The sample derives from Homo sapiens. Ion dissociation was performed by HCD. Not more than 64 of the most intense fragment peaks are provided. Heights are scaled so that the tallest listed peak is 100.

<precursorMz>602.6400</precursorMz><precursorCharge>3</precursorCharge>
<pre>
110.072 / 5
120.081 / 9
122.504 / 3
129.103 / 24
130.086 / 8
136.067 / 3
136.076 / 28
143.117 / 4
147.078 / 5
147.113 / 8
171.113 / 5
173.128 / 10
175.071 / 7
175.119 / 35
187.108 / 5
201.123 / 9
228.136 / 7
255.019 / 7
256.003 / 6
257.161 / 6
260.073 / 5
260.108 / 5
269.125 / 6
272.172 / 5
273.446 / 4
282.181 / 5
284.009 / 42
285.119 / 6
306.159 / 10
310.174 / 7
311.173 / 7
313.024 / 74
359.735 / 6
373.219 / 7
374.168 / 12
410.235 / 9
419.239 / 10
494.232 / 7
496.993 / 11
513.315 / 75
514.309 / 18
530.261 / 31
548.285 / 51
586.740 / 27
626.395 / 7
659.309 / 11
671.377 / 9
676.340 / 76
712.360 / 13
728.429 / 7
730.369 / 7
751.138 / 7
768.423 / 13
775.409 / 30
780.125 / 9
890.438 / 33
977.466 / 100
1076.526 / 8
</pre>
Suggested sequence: SSQAGVVTVSDVQELMR
Posterior probability: 0.99
Modified residues: none
Chemical formula: C74H128N22O28S
Theoretical neutral mass: 1804.8989 Da
Mass error: -0.4 ppm
Explained intensity: 49%
Protein: 26S proteasome non-ATPase regulatory subunit 9 (PSMD9, O00233)
Measured neutral mass: 1804.898 Da
Peak labels: 147.078 -> a2 | 173.128 -> int. VT-CO | 175.071 -> b2 | 175.119 -> y1 | 187.108 -> int. VS | 201.123 -> int. VT | 228.136 -> int. VQ | 285.119 -> b3-H2O | 306.159 -> y2 | 374.168 -> b4 | 419.239 -> y3 | 530.261 -> b6 | 548.285 -> y4 | 659.309 -> y5-NH3 | 676.340 -> y5 | 712.360 -> b8-H2O | 730.369 -> b8 | 775.409 -> y6 | 890.438 -> y7 | 977.466 -> y8 | 1076.526 -> y9